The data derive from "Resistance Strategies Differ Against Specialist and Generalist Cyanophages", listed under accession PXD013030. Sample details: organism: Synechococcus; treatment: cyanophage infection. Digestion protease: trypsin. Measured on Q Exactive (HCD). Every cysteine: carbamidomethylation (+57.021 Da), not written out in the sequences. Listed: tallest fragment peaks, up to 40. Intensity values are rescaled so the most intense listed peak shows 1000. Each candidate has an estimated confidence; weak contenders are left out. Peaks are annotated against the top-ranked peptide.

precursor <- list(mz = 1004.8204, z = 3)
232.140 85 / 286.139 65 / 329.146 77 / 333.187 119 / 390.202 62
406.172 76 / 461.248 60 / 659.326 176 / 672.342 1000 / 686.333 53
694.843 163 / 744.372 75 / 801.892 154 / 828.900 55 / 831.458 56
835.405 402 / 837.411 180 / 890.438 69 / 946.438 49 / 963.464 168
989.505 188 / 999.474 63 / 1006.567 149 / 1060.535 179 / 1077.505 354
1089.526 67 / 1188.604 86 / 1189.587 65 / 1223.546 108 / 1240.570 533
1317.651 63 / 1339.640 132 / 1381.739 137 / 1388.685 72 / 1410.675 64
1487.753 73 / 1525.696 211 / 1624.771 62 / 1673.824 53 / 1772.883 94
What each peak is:
232.14	y2
286.14	int. AVD
329.15	int. AQE
333.19	y3
406.17	int. YNQ
461.25	y5
659.33	b12++
672.34	y7
686.33	b13-NH3++
694.84	b13++
744.37	b14++
801.89	b15++
828.90	b16-NH3++
835.41	y8
837.41	b16++
890.44	b8
946.44	y9-NH3
963.46	y9
989.51	b9
1060.54	b10
1077.51	y10
1089.53	b20++
1188.60	b11
1223.55	y11-NH3
1240.57	y11
1317.65	b12
1339.64	y12
1388.69	b13
1410.68	y13
1487.75	b14
1525.70	y14
1624.77	y15
1673.82	b16
1772.88	b17
First choice: KLAGNYDQVAQEAVDAVYNQYPNGATGR, 99%
Elemental formula: C130H198N38O45
Monoisotopic mass: 3011.4373 Da
Mass error: +0.7 ppm
Bonds covered: 17 of 27
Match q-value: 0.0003